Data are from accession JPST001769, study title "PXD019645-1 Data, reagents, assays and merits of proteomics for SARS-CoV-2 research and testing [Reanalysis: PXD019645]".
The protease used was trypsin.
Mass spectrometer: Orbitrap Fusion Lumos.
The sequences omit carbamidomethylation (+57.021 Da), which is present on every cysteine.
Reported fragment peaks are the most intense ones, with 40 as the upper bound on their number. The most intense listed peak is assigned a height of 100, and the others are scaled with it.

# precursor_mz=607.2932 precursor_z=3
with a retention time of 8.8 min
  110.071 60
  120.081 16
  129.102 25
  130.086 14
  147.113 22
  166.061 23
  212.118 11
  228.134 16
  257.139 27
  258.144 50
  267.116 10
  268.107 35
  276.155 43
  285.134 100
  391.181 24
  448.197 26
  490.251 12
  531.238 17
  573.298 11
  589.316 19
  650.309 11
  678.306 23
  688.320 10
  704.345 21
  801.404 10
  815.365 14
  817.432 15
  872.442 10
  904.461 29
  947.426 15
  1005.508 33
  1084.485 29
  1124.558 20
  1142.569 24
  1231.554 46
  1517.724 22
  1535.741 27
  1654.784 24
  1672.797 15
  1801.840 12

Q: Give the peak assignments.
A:
* 110.071 = immonium H
* 120.081 = immonium F
* 129.102 = y1-H2O
* 130.086 = y1-NH3
* 147.113 = y1
* 257.139 = a2
* 258.144 = y2-H2O
* 276.155 = y2
* 285.134 = b2
* 391.181 = y3
* 448.197 = b3
* 490.251 = y4
* 531.238 = HYMV internal
* 589.316 = y5
* 650.309 = a5
* 678.306 = b5
* 704.345 = y6
* 815.365 = b6
* 817.432 = y7
* 904.461 = y8
* 1005.508 = y9
* 1124.558 = y10-H2O
* 1142.569 = y10
* 1231.554 = b10
* 1517.724 = y13-H2O
* 1535.741 = y13
* 1654.784 = y14-H2O
* 1672.797 = y14

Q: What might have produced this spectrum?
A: FHYMVHTSLDVVDEK (99%)

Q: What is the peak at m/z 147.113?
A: The peak at m/z 147.113 is assigned to y1, which represents the last residue (K), charge 1+.